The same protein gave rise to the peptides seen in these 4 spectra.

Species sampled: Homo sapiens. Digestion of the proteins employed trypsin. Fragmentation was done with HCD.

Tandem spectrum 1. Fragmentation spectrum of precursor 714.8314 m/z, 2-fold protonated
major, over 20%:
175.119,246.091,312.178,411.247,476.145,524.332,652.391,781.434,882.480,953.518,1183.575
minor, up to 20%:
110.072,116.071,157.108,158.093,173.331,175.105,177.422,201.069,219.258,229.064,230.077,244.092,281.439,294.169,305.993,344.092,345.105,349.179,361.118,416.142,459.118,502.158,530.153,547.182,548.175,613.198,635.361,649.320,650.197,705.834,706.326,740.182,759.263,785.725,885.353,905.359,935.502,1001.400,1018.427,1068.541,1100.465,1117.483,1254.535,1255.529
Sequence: MNDDATQ(deam)QLVHR
Estimated confidence: 0.98
Lower-ranked matches: -
Explained peaks: 175.119 -> y1 | 312.178 -> y2 | 411.247 -> y3 | 524.332 -> y4 | 652.391 -> y5 | 781.434 -> y6 | 882.480 -> y7 | 953.518 -> y8 | 1068.541 -> y9 | 1183.575 -> y10 | 246.091 -> b2 | 361.118 -> b3 | 476.145 -> b4 | 547.182 -> b5 | 1117.483 -> b10 | 1254.535 -> b11 | 157.108 -> y1-H2O | 158.093 -> y1-NH3 | 294.169 -> y2-H2O | 635.361 -> y5-NH3 | 935.502 -> y8-H2O | 229.064 -> b2-NH3 | 344.092 -> b3-NH3 | 459.118 -> b4-NH3 | 530.153 -> b5-NH3 | 759.263 -> b7-H2O | 1100.465 -> b10-NH3 | 230.077 -> internal-ND | 345.105 -> internal-NDD | 416.142 -> internal-NDDA | 110.072 -> H immonium | 1255.529 -> b11 isotope

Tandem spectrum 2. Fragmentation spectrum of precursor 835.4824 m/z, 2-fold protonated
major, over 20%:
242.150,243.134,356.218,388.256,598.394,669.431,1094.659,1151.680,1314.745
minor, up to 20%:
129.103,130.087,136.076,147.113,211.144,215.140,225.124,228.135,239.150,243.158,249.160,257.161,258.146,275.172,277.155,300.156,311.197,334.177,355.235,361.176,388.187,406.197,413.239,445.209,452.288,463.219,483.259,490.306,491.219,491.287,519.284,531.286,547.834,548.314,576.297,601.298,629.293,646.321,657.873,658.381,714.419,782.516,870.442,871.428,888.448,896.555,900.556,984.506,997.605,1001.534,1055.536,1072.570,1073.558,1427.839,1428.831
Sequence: LQ(deam)LYGPTNIAPIIQK
Estimated confidence: 0.99
Lower-ranked matches: -
Explained peaks: 147.113 -> y1 | 275.172 -> y2 | 388.256 -> y3 | 598.394 -> y5 | 669.431 -> y6 | 782.516 -> y7 | 896.555 -> y8 | 997.605 -> y9 | 1094.659 -> y10 | 547.834 -> y10++ | 1151.680 -> y11 | 1314.745 -> y12 | 657.873 -> y12++ | 1427.839 -> y13 | 714.419 -> y13++ | 243.134 -> b2 | 356.218 -> b3 | 519.284 -> b4 | 888.448 -> b8 | 1001.534 -> b9 | 1072.570 -> b10 | 129.103 -> y1-H2O | 130.087 -> y1-NH3 | 257.161 -> y2-H2O | 258.146 -> y2-NH3 | 490.306 -> y9-H2O++ | 225.124 -> b2-H2O | 870.442 -> b8-H2O | 871.428 -> b8-NH3 | 984.506 -> b9-NH3 | 1055.536 -> b10-NH3 | 215.140 -> a2 | 491.287 -> a4 | 211.144 -> internal-PI | 228.135 -> internal-NI | 242.150 -> internal-IQ | 249.160 -> internal-LY-CO | 277.155 -> internal-LY | 334.177 -> internal-LYG | 355.235 -> internal-IIQ | 406.197 -> internal-Q(deam)LY | 452.288 -> internal-PIIQ | 463.219 -> internal-Q(deam)LYG | 136.076 -> Y immonium | 658.381 -> y12++ isotope | 1428.831 -> y13 isotope

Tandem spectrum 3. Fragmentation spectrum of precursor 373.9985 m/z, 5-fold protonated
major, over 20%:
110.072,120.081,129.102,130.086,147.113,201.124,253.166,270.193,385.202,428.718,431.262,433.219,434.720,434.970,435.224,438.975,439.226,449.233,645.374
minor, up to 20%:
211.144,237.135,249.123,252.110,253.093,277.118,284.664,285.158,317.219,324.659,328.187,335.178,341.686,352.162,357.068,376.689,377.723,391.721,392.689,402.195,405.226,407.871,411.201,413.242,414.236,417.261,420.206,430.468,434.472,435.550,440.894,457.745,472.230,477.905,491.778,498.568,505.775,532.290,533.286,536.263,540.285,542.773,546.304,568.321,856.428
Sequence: LRFEVHDISSNHNGLK
Estimated confidence: 0.99
Lower-ranked matches: -
Explained peaks: 147.113 -> y1 | 317.219 -> y3 | 431.262 -> y4 | 568.321 -> y5 | 284.664 -> y5++ | 341.686 -> y6++ | 385.202 -> y7++ | 856.428 -> y8 | 428.718 -> y8++ | 542.773 -> y10++ | 407.871 -> y11+++ | 440.894 -> y12+++ | 270.193 -> b2 | 417.261 -> b3 | 546.304 -> b4 | 645.374 -> b5 | 391.721 -> b6++ | 449.233 -> b7++ | 505.775 -> b8++ | 536.263 -> b14+++ | 129.102 -> y1-H2O | 130.086 -> y1-NH3 | 414.236 -> y4-NH3 | 376.689 -> y7-NH3++ | 420.206 -> y8-NH3++ | 253.166 -> b2-NH3 | 540.285 -> b9-H2O++ | 201.124 -> internal-IS | 237.135 -> internal-VH | 249.123 -> internal-FE-CO | 252.110 -> internal-NH | 253.093 -> internal-HD | 277.118 -> internal-FE | 285.158 -> internal-NGL | 352.162 -> internal-VHD | 433.219 -> internal-RFE | 532.290 -> internal-RFEV | 110.072 -> H immonium | 120.081 -> F immonium

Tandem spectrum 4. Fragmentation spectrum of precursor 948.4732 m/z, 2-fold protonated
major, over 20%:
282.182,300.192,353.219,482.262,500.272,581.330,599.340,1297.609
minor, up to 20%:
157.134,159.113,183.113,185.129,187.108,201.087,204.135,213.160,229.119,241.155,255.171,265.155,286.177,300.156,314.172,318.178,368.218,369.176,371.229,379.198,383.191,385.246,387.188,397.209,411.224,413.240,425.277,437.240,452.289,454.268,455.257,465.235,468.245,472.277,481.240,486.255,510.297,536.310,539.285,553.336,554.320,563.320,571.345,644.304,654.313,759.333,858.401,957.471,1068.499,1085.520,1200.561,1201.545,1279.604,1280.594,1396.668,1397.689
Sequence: SVLAEVPN(deam)QVVDYYNGK
Estimated confidence: 0.95
Lower-ranked matches: SVLAEVPNQ(deam)VVDYYNGK [0.05]
Explained peaks (best match): 204.135 -> y2 | 318.178 -> y3 | 481.240 -> y4 | 644.304 -> y5 | 759.333 -> y6 | 858.401 -> y7 | 957.471 -> y8 | 1085.520 -> y9 | 1200.561 -> y10 | 1297.609 -> y11 | 1396.668 -> y12 | 187.108 -> b2 | 300.192 -> b3 | 371.229 -> b4 | 500.272 -> b5 | 599.340 -> b6 | 1068.499 -> y9-NH3 | 1279.604 -> y11-H2O | 282.182 -> b3-H2O | 353.219 -> b4-H2O | 482.262 -> b5-H2O | 581.330 -> b6-H2O | 1397.689 -> b13-H2O | 159.113 -> a2 | 472.277 -> a5 | 571.345 -> a6 | 157.134 -> internal-LA-CO | 185.129 -> internal-LA | 201.087 -> internal-AE | 213.160 -> internal-VL | 229.119 -> internal-EV | 300.156 -> internal-AEV | 314.172 -> internal-LAE | 397.209 -> internal-AEVP | 413.240 -> internal-VLAE | 539.285 -> internal-PN(deam)QVV | 654.313 -> internal-PN(deam)QVVD

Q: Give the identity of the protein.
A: Copine-4 (CPNE4, Q96A23).

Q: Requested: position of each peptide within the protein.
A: LRFEVHDISSNHNGLK (91-106), MNDDATQQLVHR (184-195), LQLYGPTNIAPIIQK (405-419), SVLAEVPNQVVDYYNGK (522-538).

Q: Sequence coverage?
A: The protein has 557 residues and they cover 60 of them (11%).